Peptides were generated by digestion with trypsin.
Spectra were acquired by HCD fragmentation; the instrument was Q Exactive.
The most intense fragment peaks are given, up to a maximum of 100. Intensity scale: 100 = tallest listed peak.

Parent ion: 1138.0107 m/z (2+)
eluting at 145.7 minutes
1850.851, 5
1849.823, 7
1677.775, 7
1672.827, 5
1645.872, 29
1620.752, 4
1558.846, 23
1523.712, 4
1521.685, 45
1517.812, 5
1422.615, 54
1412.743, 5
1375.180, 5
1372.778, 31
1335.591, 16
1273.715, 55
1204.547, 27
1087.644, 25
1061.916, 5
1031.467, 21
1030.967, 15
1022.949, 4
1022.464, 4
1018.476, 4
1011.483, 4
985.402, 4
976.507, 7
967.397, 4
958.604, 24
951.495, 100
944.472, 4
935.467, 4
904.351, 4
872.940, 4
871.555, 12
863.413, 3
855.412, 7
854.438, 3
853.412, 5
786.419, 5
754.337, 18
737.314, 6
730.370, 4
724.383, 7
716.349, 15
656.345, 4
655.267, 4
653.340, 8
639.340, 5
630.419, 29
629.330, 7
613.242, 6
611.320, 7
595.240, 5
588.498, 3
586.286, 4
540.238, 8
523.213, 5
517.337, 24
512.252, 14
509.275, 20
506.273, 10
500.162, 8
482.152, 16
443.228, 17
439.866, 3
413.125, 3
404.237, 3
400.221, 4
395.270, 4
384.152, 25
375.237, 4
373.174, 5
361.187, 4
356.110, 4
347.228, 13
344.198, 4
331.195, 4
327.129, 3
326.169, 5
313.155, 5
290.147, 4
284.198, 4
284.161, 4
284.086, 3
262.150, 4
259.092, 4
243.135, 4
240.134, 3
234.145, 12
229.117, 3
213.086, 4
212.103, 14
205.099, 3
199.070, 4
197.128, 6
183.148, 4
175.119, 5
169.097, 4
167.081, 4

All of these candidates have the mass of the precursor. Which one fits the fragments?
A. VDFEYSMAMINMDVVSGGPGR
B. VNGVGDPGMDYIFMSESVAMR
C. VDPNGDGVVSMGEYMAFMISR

C fits best.

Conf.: confident
Annotation:
- y12, 1422.615
- y13, 1521.685
- y10, 1204.547
- internal-DPNG, 384.152
- y19^2+ isotope, 1031.467
- b8, 754.337
- y11, 1335.591
- y19^2+, 1030.967
- y4, 506.273
- internal-PNGDGV, 540.238
- y5, 653.340
- y17, 1849.823
- y6, 724.383
- y15, 1677.775
- y7, 855.412
- b8-NH3, 737.314
- b9, 853.412
- y1, 175.119
- y8, 1018.476
- y14, 1620.752
- b7, 655.267
- y3, 375.237
- y2, 262.150
- y19-NH3^2+, 1022.464
- a3, 284.161
- internal-DPN, 327.129